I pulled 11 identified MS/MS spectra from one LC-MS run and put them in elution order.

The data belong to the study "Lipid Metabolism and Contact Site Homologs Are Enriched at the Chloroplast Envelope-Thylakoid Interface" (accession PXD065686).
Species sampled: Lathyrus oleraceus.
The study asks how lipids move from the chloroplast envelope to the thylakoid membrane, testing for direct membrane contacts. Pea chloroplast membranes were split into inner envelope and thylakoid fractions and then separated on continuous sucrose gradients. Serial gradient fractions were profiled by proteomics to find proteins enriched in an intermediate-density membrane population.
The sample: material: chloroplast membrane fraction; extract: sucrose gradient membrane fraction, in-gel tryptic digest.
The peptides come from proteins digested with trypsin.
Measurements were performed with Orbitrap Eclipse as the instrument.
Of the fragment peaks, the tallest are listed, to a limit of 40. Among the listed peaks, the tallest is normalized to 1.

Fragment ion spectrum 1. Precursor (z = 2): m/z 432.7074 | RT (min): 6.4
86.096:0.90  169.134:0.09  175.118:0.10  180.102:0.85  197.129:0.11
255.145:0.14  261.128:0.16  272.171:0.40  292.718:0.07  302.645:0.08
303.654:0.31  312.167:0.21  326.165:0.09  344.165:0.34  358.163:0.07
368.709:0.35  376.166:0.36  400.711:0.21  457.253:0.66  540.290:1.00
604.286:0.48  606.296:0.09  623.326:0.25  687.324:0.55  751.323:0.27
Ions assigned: y5-CH4SO (540.290) | L/I immonium (86.096) | y4 (457.253) | y6-CH4SO (687.324) | y5 (604.286) | y2 (272.171) | y6++ (376.166) | y6-CH4SO++ (344.165) | y6 (751.323) | prec-CH4SO++ (400.711) | b2 (261.128) | y2-NH3 (255.145) | b2-CH4SO (197.129) | y1 (175.118) | y5++ (302.645)
What it could be:
1. IM[+15.9949]M[+15.9949]GQPR | 99%
PTMs: oxidation on M2 and oxidation on M3 | Error: +1.0 ppm | Share of listed intensity explained: 71%

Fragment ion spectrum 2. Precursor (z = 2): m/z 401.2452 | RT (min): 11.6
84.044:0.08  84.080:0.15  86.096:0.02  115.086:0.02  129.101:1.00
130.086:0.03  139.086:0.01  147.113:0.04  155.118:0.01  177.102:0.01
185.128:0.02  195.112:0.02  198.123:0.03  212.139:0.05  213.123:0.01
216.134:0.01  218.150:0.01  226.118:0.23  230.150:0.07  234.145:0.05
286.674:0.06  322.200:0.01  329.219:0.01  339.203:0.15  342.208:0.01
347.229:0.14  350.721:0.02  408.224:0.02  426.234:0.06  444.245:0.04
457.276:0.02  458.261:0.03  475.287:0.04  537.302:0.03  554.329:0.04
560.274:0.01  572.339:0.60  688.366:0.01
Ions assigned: y1-H2O (129.101) | y5 (572.339) | K-NH3 immonium (84.080) | internal PQL (339.203) | y3 (347.229) | Q-NH3 immonium (84.044) | b2 (230.150) | y5++ (286.674) | internal PQLS (426.234) | b2-H2O (212.139) | y2 (234.145) | y4 (475.287) | y5-H2O (554.329) | y1 (147.113) | y4-NH3 (458.261) | y1-NH3 (130.086) | L/I immonium (86.096) | y4-H2O (457.276) | y6++ (350.721) | y2-H2O (216.134) | b2-NH3 (213.123) | y3-H2O (329.219) | y6-NH3++ (342.208)
What it could be:
1. TKPQLSK | 90%
2. KTVQTPK | 5%
The evidence is split between these peptides.
PTMs: none | Error: +0.3 ppm | Share of listed intensity explained: 84%

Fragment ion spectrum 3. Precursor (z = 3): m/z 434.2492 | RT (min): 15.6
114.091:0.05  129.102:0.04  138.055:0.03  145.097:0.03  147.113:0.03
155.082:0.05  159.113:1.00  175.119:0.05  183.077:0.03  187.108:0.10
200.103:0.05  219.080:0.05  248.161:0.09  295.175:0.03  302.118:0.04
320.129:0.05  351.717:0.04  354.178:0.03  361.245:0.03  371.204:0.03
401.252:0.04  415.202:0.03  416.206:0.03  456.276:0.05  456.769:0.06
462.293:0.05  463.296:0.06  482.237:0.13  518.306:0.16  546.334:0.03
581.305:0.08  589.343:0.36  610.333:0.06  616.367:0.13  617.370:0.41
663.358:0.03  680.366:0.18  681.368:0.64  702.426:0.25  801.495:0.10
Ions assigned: y5 (589.343) | y6 (702.426) | y4 (518.306) | b5-H2O (482.237) | y7 (801.495) | b6-H2O (581.305) | y8-NH3++ (456.769) | y8-H2O++ (456.276) | y1 (175.119) | b2 (200.103) | y7++ (401.252) | y6++ (351.717) | b2-NH3 (183.077) | y5++ (295.175) | b4-H2O (354.178)
What it could be:
1. QATAQVLASQKR | 99%
PTMs: none | Error: -0.1 ppm | Share of listed intensity explained: 31%

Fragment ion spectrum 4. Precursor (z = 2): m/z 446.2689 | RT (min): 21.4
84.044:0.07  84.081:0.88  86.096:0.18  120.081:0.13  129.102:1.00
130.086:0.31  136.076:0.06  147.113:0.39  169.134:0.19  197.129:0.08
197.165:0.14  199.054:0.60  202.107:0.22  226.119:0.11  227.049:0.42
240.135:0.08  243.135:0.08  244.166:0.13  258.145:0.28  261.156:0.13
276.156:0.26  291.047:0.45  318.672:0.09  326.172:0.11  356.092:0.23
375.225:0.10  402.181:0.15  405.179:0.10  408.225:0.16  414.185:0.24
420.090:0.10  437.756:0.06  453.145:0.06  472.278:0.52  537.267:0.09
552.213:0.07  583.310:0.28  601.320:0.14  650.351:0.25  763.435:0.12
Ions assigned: y1-H2O (129.102) | K-NH3 immonium (84.081) | y1 (147.113) | y1-NH3 (130.086) | y5 (650.351) | L/I immonium (86.096) | y3 (408.225) | F immonium (120.081) | y2 (261.156) | y6 (763.435) | y4 (537.267) | E-H2O immonium (84.044) | prec-NH3++ (437.756)
What it could be:
1. KIIEFNK | 99%
PTMs: none | Error: +0.8 ppm | Share of listed intensity explained: 42%

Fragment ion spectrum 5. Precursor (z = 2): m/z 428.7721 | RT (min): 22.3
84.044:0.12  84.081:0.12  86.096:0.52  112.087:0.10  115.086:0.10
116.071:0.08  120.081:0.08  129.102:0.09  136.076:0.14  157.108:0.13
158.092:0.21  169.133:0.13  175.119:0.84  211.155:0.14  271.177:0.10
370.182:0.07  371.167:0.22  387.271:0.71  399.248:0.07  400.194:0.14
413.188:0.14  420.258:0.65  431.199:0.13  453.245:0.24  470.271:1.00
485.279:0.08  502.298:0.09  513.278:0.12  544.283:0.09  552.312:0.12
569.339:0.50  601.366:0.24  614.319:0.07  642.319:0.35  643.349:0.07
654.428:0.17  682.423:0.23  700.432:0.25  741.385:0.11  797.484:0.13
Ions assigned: b4 (470.271) | y1 (175.119) | y3 (387.271) | prec-NH3++ (420.258) | L/I immonium (86.096) | b5 (569.339) | y6 (700.432) | b4-NH3 (453.245) | y5 (601.366) | b6 (682.423) | y1-NH3 (158.092) | a6 (654.428) | y1-H2O (157.108) | b5-NH3 (552.312) | y2-NH3 (271.177) | R-NH3 immonium (112.087) | y4 (502.298)
What it could be:
1. RVVDVLR | 99%
PTMs: none | Error: +0.7 ppm | Share of listed intensity explained: 69%

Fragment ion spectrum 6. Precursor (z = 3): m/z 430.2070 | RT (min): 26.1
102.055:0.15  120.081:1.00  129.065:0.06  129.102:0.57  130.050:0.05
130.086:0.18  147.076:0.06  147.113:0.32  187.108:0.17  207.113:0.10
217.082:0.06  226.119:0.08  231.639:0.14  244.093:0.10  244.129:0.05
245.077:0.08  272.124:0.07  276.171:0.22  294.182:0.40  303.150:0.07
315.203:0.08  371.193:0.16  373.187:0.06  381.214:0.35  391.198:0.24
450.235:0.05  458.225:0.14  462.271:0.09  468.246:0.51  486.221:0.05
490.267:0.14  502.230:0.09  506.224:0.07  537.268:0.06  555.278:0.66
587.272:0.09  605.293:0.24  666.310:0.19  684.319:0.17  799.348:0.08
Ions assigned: F immonium (120.081) | y5 (555.278) | y1-H2O (129.102) | y4 (468.246) | y2 (294.182) | y3 (381.214) | y1 (147.113) | b5 (605.293) | b3 (391.198) | b2 (276.171) | y6-H2O (666.310) | y1-NH3 (130.086) | y6 (684.319) | E immonium (102.055) | internal KDVD (458.225) | b4 (490.267) | a4 (462.271) | y7 (799.348) | internal DE (245.077) | b5++ (303.150) | internal ES (217.082) | y5-H2O (537.268) | b3-H2O (373.187) | internal KD (244.129) | y4-H2O (450.235)
What it could be:
1. FKDVDESSSFK | 99%
PTMs: none | Error: +0.7 ppm | Share of listed intensity explained: 82%

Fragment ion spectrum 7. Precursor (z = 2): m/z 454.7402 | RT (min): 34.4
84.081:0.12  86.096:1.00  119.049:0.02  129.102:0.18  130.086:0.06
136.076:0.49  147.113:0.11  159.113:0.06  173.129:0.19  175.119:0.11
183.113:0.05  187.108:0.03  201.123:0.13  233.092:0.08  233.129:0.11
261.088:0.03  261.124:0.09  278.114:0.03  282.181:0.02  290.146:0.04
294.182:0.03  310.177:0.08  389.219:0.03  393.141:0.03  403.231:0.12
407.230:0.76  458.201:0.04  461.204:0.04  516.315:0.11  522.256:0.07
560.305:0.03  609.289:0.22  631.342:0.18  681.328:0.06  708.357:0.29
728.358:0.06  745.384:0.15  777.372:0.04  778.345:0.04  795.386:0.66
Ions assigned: L/I immonium (86.096) | y3 (407.230) | y7 (795.386) | Y immonium (136.076) | y6 (708.357) | y5 (609.289) | a2 (173.129) | y1-H2O (129.102) | b2 (201.123) | K-NH3 immonium (84.081) | y1 (147.113) | internal PY-CO (233.129) | internal PY (261.124) | y2 (310.177) | y4 (522.256) | internal SV-CO (159.113) | y1-NH3 (130.086) | b2-H2O (183.113) | y7-H2O (777.372) | y3-H2O (389.219) | internal SV (187.108) | b3-H2O (282.181)
What it could be:
1. ISVSDPYK | 99%
PTMs: none | Error: +0.8 ppm | Share of listed intensity explained: 80%

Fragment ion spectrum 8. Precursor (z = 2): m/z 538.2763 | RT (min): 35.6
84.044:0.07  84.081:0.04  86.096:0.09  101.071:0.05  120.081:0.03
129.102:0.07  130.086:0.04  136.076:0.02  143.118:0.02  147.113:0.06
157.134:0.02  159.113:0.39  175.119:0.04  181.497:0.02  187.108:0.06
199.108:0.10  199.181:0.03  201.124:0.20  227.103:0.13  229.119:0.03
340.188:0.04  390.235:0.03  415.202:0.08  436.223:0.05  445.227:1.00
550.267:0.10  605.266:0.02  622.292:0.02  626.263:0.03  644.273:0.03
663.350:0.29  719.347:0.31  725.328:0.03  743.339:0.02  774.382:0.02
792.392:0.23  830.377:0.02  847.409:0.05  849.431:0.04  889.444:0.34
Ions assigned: y8++ (445.227) | a2 (159.113) | y8 (889.444) | y6 (663.350) | y7 (792.392) | internal PE (227.103) | y5 (550.267) | internal PE-CO (199.108) | L/I immonium (86.096) | E-H2O immonium (84.044) | y1-H2O (129.102) | y1 (147.113) | b2 (187.108) | y8-H2O++ (436.223) | y1-NH3 (130.086) | K-NH3 immonium (84.081) | internal PEL (340.188) | b7-H2O (725.328) | internal PELC[+57.0215]GS (644.273) | y4 (390.235) | b7 (743.339) | y7-H2O (774.382) | b8 (830.377)
What it could be:
1. SVPELC[+57.0215]GSVK | 99%
PTMs: carbamidomethylation on C6 | Error: +0.1 ppm | Share of listed intensity explained: 76%

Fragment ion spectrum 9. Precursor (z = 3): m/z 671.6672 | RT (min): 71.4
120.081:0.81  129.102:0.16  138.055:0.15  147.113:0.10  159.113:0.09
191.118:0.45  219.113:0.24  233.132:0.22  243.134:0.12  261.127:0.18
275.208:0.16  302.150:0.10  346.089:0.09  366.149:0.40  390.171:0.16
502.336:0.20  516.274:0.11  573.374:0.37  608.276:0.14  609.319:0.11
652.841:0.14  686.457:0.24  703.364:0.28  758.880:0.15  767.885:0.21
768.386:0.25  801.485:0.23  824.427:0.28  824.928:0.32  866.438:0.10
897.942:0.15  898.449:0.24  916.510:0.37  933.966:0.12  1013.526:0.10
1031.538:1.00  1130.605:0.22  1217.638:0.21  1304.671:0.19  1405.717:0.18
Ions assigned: y9 (1031.538) | F immonium (120.081) | a2 (191.118) | b3 (366.149) | y5 (573.374) | y8 (916.510) | y15++ M+1 (824.928) | y15++ (824.427) | y13++ (703.364) | y14++ M+1 (768.386) | y6 (686.457) | y16++ M+1 (898.449) | b2 (219.113) | y7 (801.485) | internal M[+15.9949]L-CO (233.132) | y10 (1130.605) | y14++ (767.885) | y11 (1217.638) | y4 (502.336) | y12 (1304.671) | y13 (1405.717) | internal M[+15.9949]L (261.127) | y1-H2O (129.102) | y2 (275.208) | internal M[+15.9949]LE (390.171) | y14-H2O++ (758.880) | y16++ (897.942) | y12++ (652.841) | b5 (608.276) | internal LE (243.134) | y9++ (516.274) | y11++ (609.319) | y1 (147.113) | b3-CH4SO (302.150) | y9-H2O (1013.526) | internal DDD (346.089)
What it could be:
1. FAM[+15.9949]LETSSVDDDLANLKK | 99%
PTMs: oxidation on M3 | Error: +1.3 ppm | Share of listed intensity explained: 95%

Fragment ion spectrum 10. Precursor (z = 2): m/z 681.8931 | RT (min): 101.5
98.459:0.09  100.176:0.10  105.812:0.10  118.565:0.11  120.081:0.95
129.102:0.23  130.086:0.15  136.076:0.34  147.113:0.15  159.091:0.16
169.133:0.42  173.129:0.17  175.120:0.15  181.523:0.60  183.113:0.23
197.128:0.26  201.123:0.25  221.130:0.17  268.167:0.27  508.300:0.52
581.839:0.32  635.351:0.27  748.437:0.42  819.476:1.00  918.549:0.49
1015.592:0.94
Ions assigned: y7 (819.476) | F immonium (120.081) | y9 (1015.592) | y9++ (508.300) | y8 (918.549) | y6 (748.437) | internal PV-CO (169.133) | y10++ (581.839) | y5 (635.351) | internal PVA (268.167) | internal PV (197.128) | b2 (201.123) | y1-H2O (129.102) | b2-H2O (183.113) | a2 (173.129) | y1 (147.113) | y1-NH3 (130.086)
What it could be:
1. VTFPVALLNNFK | 99%
PTMs: none | Error: +0.7 ppm | Share of listed intensity explained: 80%

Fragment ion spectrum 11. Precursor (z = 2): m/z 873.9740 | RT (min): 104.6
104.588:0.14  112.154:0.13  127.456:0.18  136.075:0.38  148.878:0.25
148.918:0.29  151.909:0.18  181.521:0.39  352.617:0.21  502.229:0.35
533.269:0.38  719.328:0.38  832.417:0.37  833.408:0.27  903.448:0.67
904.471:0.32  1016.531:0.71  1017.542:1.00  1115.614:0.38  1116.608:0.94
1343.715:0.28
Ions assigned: y10 (1016.531) | y9 (903.448) | y5 (533.269) | y11 (1115.614) | y7 (719.328) | Y immonium (136.075) | y8 (832.417) | b5-NH3 (502.229)
What it could be:
1. LGYANLVLAIADGDSVR | 90%
PTMs: none | Error: +1.3 ppm | Share of listed intensity explained: 44%